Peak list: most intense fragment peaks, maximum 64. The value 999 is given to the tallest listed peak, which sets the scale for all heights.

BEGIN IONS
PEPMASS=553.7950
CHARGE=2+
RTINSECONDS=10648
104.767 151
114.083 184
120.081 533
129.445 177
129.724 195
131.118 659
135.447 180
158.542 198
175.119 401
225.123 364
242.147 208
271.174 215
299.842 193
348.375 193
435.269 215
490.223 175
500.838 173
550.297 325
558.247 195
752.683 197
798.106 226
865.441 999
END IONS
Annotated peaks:
  120.081 F immonium
  175.119 y(1)
  225.123 b(2)-NH3
  242.147 b(2)
  271.174 y(2)-NH3
  435.269 y(3)
  550.297 y(4)
  865.441 y(7)
Candidate: LQSLDDFLR - confident
Molecular formula: C49H79N13O16 | Theoretical neutral mass: 1105.5768 Da | Intensity explained: 51% | Bond coverage: 4 of 8 | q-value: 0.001 | From protein: Glutamate dehydrogenase (L490_4359, A0ABR4RMG0) | Residues: 3-11 | Measured neutral mass: 1105.575 Da | Stretches of unproven order: L1-Q2, S3-D5, F7-L8

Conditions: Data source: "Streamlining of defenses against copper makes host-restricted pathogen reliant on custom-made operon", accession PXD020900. The sample derives from Bordetella bronchiseptica. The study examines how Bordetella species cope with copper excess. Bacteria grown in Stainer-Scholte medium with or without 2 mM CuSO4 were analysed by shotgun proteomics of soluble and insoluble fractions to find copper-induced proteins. Conditions of this sample: material: cells; medium: Stainer-Scholte medium. The protease used was trypsin. Acquisition instrument: Q Exactive.